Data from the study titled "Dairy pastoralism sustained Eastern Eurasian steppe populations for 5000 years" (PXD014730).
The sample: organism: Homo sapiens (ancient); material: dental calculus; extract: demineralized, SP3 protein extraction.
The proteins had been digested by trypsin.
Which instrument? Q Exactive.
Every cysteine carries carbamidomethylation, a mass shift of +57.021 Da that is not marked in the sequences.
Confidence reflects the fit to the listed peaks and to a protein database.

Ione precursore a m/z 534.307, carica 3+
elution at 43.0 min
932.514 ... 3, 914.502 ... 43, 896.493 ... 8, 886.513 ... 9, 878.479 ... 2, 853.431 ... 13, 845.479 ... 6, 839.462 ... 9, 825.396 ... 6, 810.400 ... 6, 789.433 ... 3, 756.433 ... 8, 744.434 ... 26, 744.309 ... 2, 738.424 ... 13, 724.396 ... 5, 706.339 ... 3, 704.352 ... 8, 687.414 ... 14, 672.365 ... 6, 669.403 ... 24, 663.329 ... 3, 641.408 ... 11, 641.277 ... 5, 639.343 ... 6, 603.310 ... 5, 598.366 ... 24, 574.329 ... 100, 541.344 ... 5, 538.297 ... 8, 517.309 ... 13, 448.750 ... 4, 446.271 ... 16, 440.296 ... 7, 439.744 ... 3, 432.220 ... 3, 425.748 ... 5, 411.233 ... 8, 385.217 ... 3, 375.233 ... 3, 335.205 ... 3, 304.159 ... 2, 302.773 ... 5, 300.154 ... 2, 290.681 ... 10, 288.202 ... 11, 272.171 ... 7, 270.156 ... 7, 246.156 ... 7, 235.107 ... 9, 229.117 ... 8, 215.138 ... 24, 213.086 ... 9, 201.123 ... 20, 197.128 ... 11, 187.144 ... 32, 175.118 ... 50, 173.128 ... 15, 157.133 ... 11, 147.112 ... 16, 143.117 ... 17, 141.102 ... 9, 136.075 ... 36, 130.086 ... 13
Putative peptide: RALVTGASTGIGAATVR
Match probability: 99%
Molecular formula: C67H121N23O22
Monoisotopic mass: 1599.9057 Da
Share of listed intensity explained: 56%
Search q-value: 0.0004
Observed mass: 1599.899 Da
Order not shown by the fragments: R1-V4, T15-V16
Matched peaks:
932.514 ... 3 [y10], 914.502 ... 43 [b10], 896.493 ... 8 [b10-18], 886.513 ... 9 [a10], 878.479 ... 2 [?], 853.431 ... 13 [?], 845.479 ... 6 [y9], 839.462 ... 9 [?], 825.396 ... 6 [?], 810.400 ... 6 [?], 789.433 ... 3 [?], 756.433 ... 8 [b8], 744.434 ... 26 [y8], 744.309 ... 2 [?], 738.424 ... 13 [b8-18], 724.396 ... 5 [?], 706.339 ... 3 [?], 704.352 ... 8 [?], 687.414 ... 14 [y7], 672.365 ... 6 [?], 669.403 ... 24 [b7], 663.329 ... 3 [?], 641.408 ... 11 [a7], 641.277 ... 5 [?], 639.343 ... 6 [?], 603.310 ... 5 [?], 598.366 ... 24 [b6], 574.329 ... 100 [y6], 541.344 ... 5 [b5], 538.297 ... 8 [?], 517.309 ... 13 [y5], 448.750 ... 4 [b10-18^2], 446.271 ... 16 [y4], 440.296 ... 7 [b4], 439.744 ... 3 [?], 432.220 ... 3 [?], 425.748 ... 5 [?], 411.233 ... 8 [?], 385.217 ... 3 [?], 375.233 ... 3 [y3], 335.205 ... 3 [b7^2], 304.159 ... 2 [?], 302.773 ... 5 [?], 300.154 ... 2 [?], 290.681 ... 10 [b6-18^2], 288.202 ... 11 [?], 272.171 ... 7 [?], 270.156 ... 7 [?], 246.156 ... 7 [?], 235.107 ... 9 [?], 229.117 ... 8 [?], 215.138 ... 24 [?], 213.086 ... 9 [?], 201.123 ... 20 [internal VT], 197.128 ... 11 [?], 187.144 ... 32 [?], 175.118 ... 50 [y1], 173.128 ... 15 [internal VT-28], 157.133 ... 11 [?], 147.112 ... 16 [?], 143.117 ... 17 [?], 141.102 ... 9 [?], 136.075 ... 36 [?], 130.086 ... 13 [?]